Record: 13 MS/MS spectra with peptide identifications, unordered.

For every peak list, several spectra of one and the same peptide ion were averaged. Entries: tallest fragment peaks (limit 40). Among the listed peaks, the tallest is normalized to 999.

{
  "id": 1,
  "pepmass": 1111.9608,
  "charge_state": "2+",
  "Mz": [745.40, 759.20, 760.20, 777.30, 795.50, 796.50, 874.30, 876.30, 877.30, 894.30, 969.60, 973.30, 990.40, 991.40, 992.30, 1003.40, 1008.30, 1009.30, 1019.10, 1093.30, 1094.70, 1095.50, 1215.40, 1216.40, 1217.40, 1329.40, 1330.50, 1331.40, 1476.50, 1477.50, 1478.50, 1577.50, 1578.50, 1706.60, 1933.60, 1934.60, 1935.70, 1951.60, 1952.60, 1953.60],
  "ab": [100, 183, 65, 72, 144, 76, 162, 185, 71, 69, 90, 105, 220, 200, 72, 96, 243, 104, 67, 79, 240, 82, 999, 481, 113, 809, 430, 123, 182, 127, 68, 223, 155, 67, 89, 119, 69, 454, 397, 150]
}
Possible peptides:
1) VSVC[Carbamidomethyl]AETFNPDEEEDNDPR: 99%
Matched intensity: 77%
Protein: cAMP-dependent protein kinase type II-alpha regulatory subunit (Prkar2a, P12368)
Residues: 96-114
Organism: Rattus norvegicus
Ion assignments:
1215.40 y10
1329.40 y11
1216.40 y10 iso1
1951.60 b17
1330.50 y11 iso1
1952.60 b17 iso1
1008.30 b9
1577.50 y13
990.40 b9-H2O
876.30 b8-H2O
1476.50 y12
874.30 y7
1578.50 y13 iso1
1477.50 y12 iso1
1934.60 b17-NH3
1009.30 b9 iso1
745.40 y6
1003.40 y8
969.60 y16^2+
1933.60 b17-H2O
1935.70 b17-NH3 iso1
894.30 b8
1478.50 b13
1019.10 y17^2+
1706.60 y14

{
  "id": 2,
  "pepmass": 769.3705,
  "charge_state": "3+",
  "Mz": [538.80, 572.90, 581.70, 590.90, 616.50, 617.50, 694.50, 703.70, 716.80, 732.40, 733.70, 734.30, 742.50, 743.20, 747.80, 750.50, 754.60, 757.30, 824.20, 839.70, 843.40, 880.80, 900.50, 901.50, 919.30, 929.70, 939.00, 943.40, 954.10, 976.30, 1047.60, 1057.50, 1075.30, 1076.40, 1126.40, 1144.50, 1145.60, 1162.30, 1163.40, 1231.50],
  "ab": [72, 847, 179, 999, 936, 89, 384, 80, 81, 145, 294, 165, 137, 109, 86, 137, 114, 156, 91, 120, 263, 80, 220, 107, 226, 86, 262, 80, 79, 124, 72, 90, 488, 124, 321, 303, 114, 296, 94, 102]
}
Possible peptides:
1) SGADVNM[Oxidation]DIGVSPFGPETIIDR: 90%
Matched intensity: 62%
Protein: Low-density lipoprotein receptor-related protein 2 (Lrp2, P98158)
Residues: 4482-4503
Organism: Rattus norvegicus
Ion assignments:
616.50 y11^2+
572.90 y10^2+ or b12-H2O^2+
1075.30 b11
694.50 y13^2+
1144.50 y10
1162.30 b12
843.40 y7
939.00 y17^2+
919.30 b9
900.50 y8
581.70 b12^2+
732.40 b15^2+
1076.40 b11 iso1
976.30 b10
1145.60 y10 iso1
901.50 y8 iso1
1231.50 y11
1163.40 b12 iso1
703.70 b14^2+
943.40 b19-H2O^2+
1047.60 y9

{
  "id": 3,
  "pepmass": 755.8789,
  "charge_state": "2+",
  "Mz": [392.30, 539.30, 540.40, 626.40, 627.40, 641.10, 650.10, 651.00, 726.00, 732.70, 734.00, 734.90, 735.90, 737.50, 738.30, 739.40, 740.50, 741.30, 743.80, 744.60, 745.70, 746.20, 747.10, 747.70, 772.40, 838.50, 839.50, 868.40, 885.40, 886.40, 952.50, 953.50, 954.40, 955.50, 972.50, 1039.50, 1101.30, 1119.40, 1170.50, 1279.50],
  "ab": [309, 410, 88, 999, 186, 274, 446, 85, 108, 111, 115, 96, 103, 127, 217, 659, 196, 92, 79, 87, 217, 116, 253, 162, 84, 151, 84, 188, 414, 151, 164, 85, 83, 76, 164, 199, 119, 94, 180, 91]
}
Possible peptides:
1) VIQMSNVLSFC[Carbamidomethyl]GR: 99%
Matched intensity: 69%
Protein: Long-chain fatty acid transport protein 5 (Slc27a5, Q9ES38)
Residues: 312-324
Organism: Rattus norvegicus
Ion assignments:
626.40 y5
739.40 y6
650.10 y11^2+
885.40 b8
539.30 y4
392.30 y3
747.10 precursor-H2O^2+
1039.50 y9
740.50 y6 iso1
868.40 b8-NH3
627.40 y5 iso1
1170.50 y10
952.50 y8
972.50 b9
838.50 y7
886.40 b8 iso1
540.40 y4 iso1
953.50 y8 iso1
772.40 b7
839.50 y7 iso1

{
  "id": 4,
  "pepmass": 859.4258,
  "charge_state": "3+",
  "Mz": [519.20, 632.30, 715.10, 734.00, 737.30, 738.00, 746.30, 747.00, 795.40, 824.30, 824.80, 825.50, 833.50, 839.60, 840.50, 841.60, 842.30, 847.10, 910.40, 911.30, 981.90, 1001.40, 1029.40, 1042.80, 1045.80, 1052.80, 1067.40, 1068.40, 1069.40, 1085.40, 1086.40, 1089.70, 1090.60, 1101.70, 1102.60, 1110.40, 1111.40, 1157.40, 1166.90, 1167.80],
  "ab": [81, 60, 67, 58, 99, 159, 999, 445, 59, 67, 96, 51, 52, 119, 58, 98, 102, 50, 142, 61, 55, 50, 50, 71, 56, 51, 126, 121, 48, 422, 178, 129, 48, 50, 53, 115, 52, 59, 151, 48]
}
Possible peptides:
1) SVLVSENLGWPNGLSIDYLNDDR: 99%
Matched intensity: 58%
Protein: Low-density lipoprotein receptor-related protein 2 (Lrp2, P98158)
Residues: 4223-4245
Organism: Rattus norvegicus
Ion assignments:
746.30 y13^2+
1085.40 b10
1086.40 b10 iso1
910.40 y7
1089.70 y19^2+
1067.40 b10-H2O
839.60 y14^2+
1110.40 y9
842.30 b8
737.30 y13-H2O^2+
519.20 y4
911.30 y7 iso1
632.30 y5
795.40 y6
734.00 b14^2+
1111.40 y9 iso1

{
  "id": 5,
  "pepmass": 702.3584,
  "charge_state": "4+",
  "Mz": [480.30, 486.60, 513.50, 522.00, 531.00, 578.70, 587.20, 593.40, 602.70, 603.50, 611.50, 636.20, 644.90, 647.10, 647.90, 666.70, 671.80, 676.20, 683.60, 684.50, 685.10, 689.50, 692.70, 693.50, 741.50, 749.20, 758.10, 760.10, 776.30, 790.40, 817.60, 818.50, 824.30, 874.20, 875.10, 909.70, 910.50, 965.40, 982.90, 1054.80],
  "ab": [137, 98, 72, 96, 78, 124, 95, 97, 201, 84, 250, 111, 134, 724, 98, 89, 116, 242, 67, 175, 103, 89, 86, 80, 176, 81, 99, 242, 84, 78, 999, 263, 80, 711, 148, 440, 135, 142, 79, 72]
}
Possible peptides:
1) QKEVNENFAIDLIAQQPVNEVDHR: 90%
Matched intensity: 56%
Ion assignments:
817.60 y14^2+
647.10 y11^2+
874.20 y15^2+
909.70 y16^2+
611.50 y10^2+
760.10 y13^2+
965.40 y8
644.90 b11^2+
758.10 b13^2+
587.20 b10^2+
824.30 b7-H2O
982.90 y17^2+
531.00 b9^2+

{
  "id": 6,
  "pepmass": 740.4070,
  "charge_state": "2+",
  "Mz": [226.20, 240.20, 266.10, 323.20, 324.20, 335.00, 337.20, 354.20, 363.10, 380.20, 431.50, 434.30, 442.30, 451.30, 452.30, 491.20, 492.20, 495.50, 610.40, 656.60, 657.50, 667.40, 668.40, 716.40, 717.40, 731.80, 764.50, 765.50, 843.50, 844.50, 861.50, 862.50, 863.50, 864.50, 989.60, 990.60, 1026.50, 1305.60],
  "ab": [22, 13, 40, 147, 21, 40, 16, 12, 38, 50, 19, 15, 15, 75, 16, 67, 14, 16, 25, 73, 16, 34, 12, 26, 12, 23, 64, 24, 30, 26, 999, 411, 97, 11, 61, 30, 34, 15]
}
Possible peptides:
1) Q[Gln->pyro-Glu]GPPQKPPGPAGPIR: 99%
Matched intensity: 74%
Protein: Synapsin-1 (Syn1, P09951)
Residues: 586-600
Organism: Rattus norvegicus
Ion assignments:
861.50 y9
862.50 y9 iso1
656.60 y13^2+
491.20 b5
764.50 y8
989.60 y10
266.10 b3
363.10 b4
667.40 y7
990.60 y10 iso1
843.50 y9-H2O
716.40 b7
610.40 y6
765.50 y8 iso1
442.30 y4
492.20 b5 iso1
717.40 b7 iso1
668.40 y7 iso1

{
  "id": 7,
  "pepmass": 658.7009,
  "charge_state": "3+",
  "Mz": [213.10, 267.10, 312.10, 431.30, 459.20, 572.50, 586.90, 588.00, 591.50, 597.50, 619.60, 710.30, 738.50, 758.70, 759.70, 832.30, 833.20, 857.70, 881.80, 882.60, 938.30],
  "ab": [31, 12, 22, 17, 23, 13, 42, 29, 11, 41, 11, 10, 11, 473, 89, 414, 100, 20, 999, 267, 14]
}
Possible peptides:
1) VLVFPRPVC[Carbamidomethyl]LEPGLSYK: 90%
Matched intensity: 74%
Protein: Laminin subunit beta-2 (Lamb2, P15800)
Residues: 677-693
Organism: Rattus norvegicus
Ion assignments:
881.80 y15^2+
758.70 y13^2+
832.30 y14^2+
213.10 b2
459.20 b4
312.10 b3

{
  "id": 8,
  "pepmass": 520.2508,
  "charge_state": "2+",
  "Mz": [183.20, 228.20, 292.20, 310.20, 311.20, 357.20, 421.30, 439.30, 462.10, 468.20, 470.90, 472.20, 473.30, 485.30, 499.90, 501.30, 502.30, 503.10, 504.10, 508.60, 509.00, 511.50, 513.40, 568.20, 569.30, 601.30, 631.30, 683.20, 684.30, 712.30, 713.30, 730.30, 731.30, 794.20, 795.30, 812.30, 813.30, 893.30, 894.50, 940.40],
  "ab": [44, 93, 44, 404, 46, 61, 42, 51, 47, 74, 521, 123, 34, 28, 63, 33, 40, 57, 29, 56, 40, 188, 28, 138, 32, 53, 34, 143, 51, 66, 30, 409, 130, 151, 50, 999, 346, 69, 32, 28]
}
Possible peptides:
1) VKEDEEYK: 99%
Matched intensity: 83%
Protein: Acetyl-CoA acetyltransferase, mitochondrial (Acat1, P17764)
Residues: 247-254
Organism: Rattus norvegicus
Ion assignments:
812.30 y6
470.90 y7^2+
730.30 b6
310.20 y2
813.30 y6 iso1
511.50 precursor-H2O^2+
794.20 y6-H2O
683.20 y5
568.20 y4
731.30 b6 iso1
472.20 b4
228.20 b2
893.30 b7
712.30 b6-H2O
357.20 b3
601.30 b5
439.30 y3
684.30 y5 iso1
473.30 b4 iso1
569.30 y4 iso1
940.40 y7

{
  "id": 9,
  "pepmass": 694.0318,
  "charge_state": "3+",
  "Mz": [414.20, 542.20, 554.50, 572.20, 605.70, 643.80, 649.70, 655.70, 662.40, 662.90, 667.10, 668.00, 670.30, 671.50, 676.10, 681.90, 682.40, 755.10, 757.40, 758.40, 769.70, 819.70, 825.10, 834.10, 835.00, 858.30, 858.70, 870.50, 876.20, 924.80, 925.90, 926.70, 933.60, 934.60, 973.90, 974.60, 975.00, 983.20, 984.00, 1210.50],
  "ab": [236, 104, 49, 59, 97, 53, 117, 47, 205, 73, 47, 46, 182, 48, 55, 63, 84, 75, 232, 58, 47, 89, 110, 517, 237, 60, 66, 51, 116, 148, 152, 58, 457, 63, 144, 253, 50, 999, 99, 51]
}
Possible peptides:
1) TIDIEPDIEALLSKQPSNP: 99%
Matched intensity: 69%
Protein: Glutathione peroxidase 1 (Gpx1, P04041)
Residues: 183-201
Organism: Rattus norvegicus
Ion assignments:
983.20 b18^2+
834.10 b15^2+
933.60 y17^2+
414.20 y4
757.40 y7
662.40 b12^2+
670.30 y6
925.90 b17^2+
973.90 b18-H2O^2+
876.20 y16^2+
825.10 b15-H2O^2+
542.20 y5
605.70 b11^2+
819.70 y15^2+
755.10 y14^2+
572.20 b5
758.40 y7 iso1
1210.50 b11
870.50 y8

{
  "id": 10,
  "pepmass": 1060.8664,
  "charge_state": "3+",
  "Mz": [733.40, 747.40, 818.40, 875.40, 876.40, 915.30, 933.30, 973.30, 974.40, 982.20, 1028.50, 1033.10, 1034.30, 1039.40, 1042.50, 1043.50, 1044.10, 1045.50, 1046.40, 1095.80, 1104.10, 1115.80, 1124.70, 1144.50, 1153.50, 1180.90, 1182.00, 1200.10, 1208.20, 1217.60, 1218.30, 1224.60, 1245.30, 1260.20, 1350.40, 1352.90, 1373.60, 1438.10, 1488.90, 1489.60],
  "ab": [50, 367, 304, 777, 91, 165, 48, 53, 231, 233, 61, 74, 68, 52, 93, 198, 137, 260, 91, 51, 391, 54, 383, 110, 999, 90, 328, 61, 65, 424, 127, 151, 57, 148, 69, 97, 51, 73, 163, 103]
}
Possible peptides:
1) SAFGISVASIGDINQDGFQDIAVGAPFEGLGK: 90%
Matched intensity: 79%
Ion assignments:
1153.50 b23^2+
875.40 y9
1217.60 b25^2+
1104.10 b22^2+
1124.70 y22^2+
747.40 y7
1182.00 b24^2+
818.40 y8
1045.50 y11
982.20 y19^2+
974.40 y10
1224.60 y24^2+
1260.20 y25^2+
1144.50 b23-H2O^2+
1489.60 b30^2+
1352.90 y27^2+
876.40 y9 iso1
1046.40 y11 iso1
1180.90 y23^2+
1438.10 y29^2+
1028.50 y11-NH3
733.40 b8
933.30 b10

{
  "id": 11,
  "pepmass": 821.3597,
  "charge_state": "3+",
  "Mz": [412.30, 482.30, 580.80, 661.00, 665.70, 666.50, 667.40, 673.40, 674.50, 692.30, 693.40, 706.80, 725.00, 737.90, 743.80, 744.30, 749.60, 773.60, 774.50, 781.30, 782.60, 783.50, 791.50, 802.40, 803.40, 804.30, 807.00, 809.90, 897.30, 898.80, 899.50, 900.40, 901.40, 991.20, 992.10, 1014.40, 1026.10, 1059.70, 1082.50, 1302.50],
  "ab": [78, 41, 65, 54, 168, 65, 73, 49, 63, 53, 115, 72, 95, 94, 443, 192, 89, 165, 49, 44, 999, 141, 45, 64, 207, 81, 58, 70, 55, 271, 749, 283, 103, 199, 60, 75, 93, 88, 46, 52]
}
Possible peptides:
1) TDQHGKPHC[Carbamidomethyl]VC[Carbamidomethyl]QDPETC[Carbamidomethyl]PPAK: 99%
Matched intensity: 63%
Protein: SPARC-like protein 1 (Sparcl1, P24054)
Residues: 416-436
Organism: Rattus norvegicus
Ion assignments:
782.60 b13^2+
899.50 y8
900.40 y8 iso1
898.80 y15^2+
991.20 y17^2+
773.60 b13-H2O^2+
725.00 b12^2+
1026.10 b17^2+
749.60 y19^3+
1059.70 y18^2+
412.30 y4
1014.40 y9
667.40 b6
706.80 y18^3+
580.80 b10^2+
802.40 y7
692.30 y12-H2O^2+
673.40 y6
781.30 y13^2+
482.30 b4

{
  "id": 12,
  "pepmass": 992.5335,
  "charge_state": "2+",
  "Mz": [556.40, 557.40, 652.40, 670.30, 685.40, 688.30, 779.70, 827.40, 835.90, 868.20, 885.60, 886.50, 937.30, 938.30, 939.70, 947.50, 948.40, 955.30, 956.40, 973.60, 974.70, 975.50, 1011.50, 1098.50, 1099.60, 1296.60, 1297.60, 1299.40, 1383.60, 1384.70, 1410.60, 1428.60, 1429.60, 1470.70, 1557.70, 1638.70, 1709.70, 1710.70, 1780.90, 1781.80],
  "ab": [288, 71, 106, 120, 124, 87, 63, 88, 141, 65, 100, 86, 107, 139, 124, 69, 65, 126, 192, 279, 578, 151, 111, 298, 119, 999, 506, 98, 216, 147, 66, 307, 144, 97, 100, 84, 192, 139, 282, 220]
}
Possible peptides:
1) TLVLSSSPTSPTQEPLAAGK: 99%
Matched intensity: 75%
Protein: Rab-3A-interacting protein (Rab3ip, Q62739)
Residues: 241-260
Organism: Rattus norvegicus
Ion assignments:
1296.60 y13
1297.60 y13 iso1
1428.60 b14
1098.50 y11
556.40 y6
1780.90 b18
973.60 b10
1781.80 b18 iso1
1383.60 y14
1709.70 b17
1384.70 y14 iso1
1429.60 b14 iso1
835.90 y17^2+
1710.70 b17 iso1
685.40 y7
670.30 b7-H2O
1099.60 y11 iso1
1011.50 y10
885.60 y18^2+
1557.70 y16
1299.40 b13
1470.70 y15
688.30 b7
1638.70 b16
557.40 y6 iso1
1410.60 b14-H2O
868.20 b9-H2O
779.70 y16^2+

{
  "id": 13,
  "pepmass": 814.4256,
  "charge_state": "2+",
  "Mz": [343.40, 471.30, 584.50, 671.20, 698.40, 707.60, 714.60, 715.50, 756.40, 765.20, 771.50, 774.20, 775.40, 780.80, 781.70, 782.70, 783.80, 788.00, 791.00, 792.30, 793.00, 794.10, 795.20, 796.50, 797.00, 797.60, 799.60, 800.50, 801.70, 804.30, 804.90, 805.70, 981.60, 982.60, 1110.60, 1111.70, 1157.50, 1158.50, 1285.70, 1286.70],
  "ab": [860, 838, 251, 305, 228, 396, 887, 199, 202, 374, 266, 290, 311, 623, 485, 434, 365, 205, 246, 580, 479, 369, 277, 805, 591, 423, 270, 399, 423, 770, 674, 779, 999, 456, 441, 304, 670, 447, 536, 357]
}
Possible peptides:
1) VTSTEEYPHLKPAR: 99%
Matched intensity: 39%
Protein: Bifunctional heparan sulfate N-deacetylase/N-sulfotransferase 1 (Ndst1, Q02353)
Residues: 455-468
Organism: Rattus norvegicus
Ion assignments:
981.60 y8
714.60 y12^2+
471.30 y4
805.70 precursor-H2O^2+
1157.50 b10
1285.70 b11
982.60 y8 iso1
1158.50 b10 iso1
1110.60 y9
765.20 y13^2+
1286.70 b11 iso1
1111.70 y9 iso1
584.50 y5

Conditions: In terms of species, the sample is from Rattus norvegicus. These are CID spectra. Fragments were measured at unit resolution, so match them within 0.5 m/z.